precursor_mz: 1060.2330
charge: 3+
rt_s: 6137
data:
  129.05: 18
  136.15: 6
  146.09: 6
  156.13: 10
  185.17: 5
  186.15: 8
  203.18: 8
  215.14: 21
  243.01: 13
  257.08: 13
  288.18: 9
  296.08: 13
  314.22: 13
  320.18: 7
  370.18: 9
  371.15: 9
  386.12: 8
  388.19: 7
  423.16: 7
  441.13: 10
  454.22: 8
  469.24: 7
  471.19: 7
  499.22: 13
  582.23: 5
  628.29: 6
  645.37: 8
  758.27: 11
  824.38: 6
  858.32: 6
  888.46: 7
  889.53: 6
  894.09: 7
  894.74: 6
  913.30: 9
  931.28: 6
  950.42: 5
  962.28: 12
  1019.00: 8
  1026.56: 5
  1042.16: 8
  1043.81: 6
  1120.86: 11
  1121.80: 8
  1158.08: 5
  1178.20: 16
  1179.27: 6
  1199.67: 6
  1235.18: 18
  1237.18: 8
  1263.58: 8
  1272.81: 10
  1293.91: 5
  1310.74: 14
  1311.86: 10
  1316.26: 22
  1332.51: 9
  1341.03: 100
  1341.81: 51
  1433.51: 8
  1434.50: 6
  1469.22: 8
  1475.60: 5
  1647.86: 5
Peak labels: 156.13 -> y1+ +H; 469.24 -> y4+ +NAK; 582.23 -> y5+ +I; 1310.74 -> y11+; 962.28 -> y18++; 1120.86 -> y21++ +GFL; 1341.03 -> y25++; 1433.51 -> y27++ +GQ; 1469.22 -> y28++ +A; 243.01 -> b2+ +EL; 314.22 -> b3+ +A; 371.15 -> b4+ +G; 186.15 -> b4++; 499.22 -> b5+ +Q; 296.08 -> b3-H2O+; 215.14 -> a2+; 1178.20 -> y22++ or b23++; 1311.86 -> y11+ isotope
Shortlist:
1. ELAGQPDIDGFLVGGASLKPEFIEIINAKH (confidence 90%)
Mods: none; Calculated mass: 3177.6710 Da; Mass error: +1.9 ppm; Explained intensity: 42%; Backbone bonds with an ion: 10 of 29; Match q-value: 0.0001; Source protein: Triosephosphate isomerase (tpi1, Q7ZWN5); Order taken from the database: E1-L2, P6-D9, G10-L12, V13-K19, P20-I25, N27-K29

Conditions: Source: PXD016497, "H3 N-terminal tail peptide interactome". Source organism: Xenopus laevis. Experimental condition: material: egg extract; extract: biotinylated H3.3 N-terminal tail peptide pull-down, streptavidin beads. The digesting enzyme was trypsin. For these measurements the instrument was Orbitrap Fusion and fragmentation was done by HCD. Expect fragment mass errors of up to 0.5 m/z.